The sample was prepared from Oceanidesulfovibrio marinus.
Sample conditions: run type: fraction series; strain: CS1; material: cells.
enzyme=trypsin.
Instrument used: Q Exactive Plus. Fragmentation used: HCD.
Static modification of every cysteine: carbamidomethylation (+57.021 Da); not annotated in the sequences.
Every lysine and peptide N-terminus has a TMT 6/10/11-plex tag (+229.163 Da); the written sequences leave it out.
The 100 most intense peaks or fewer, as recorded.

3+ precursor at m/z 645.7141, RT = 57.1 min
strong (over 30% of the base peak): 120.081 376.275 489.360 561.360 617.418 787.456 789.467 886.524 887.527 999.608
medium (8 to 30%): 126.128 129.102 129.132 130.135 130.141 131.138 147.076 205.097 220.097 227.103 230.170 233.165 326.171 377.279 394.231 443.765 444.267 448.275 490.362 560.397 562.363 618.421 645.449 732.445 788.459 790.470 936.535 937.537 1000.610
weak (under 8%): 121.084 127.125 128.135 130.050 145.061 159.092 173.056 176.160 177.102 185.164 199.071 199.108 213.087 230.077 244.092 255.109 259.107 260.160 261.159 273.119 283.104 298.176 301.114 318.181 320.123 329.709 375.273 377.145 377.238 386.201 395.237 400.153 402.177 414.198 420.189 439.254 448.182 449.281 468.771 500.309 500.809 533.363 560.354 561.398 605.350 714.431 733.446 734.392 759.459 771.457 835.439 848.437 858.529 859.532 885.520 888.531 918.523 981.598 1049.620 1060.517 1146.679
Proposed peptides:
* FAIPEVIFGN[Deamidated]GAIK | 90%
Calculated mass: 1934.1283 Da
Precursor mass error: -4.0 ppm
Share of listed intensity explained: 85%
Bond coverage: 12 of 13
Observed mass: 1934.120 Da
Order taken from the database: P4-E5
Fragment assignments:
376.275 → y1
886.524 → b6
787.456 → b5
561.360 → b3
489.360 → y2
120.081 → immonium F
789.467 → y6
617.418 → y4
887.527 → b6 iso1
999.608 → b7
788.459 → b5 iso1
732.445 → y5
936.535 → y7
560.397 → y3
562.363 → b3 iso1
448.275 → b2
790.470 → y6 iso1
131.138 → reporter
130.135 → reporter
227.103 → internal PE
130.141 → reporter
1000.610 → b7 iso1
129.132 → reporter
230.170 → tag ion
377.279 → y1 iso1
126.128 → reporter
326.171 → internal PEV
618.421 → y4 iso1
937.537 → y7 iso1
233.165 → internal IF-CO
490.362 → y2 iso1
205.097 → internal FG
244.092 → internal N[Deamidated]GA
733.446 → y5 iso1
127.125 → reporter
858.529 → a6
261.159 → internal IF
377.238 → b1
377.145 → internal FGN[Deamidated]G
301.114 → internal GN[Deamidated]GA
128.135 → reporter
320.123 → internal FGN[Deamidated]
199.108 → internal PE-CO
533.363 → a3
561.398 → y3 iso1
145.061 → internal GN[Deamidated]-CO
121.084 → immonium F iso1
888.531 → b6 iso2
177.102 → internal FG-CO
468.771 → y7²⁺
1049.620 → y8
173.056 → internal GN[Deamidated]
318.181 → internal IFG
230.077 → internal GN[Deamidated]G
439.254 → internal IPEV
759.459 → a5
449.281 → b2 iso1
981.598 → b7-H2O
1146.679 → b8
859.532 → a6 iso1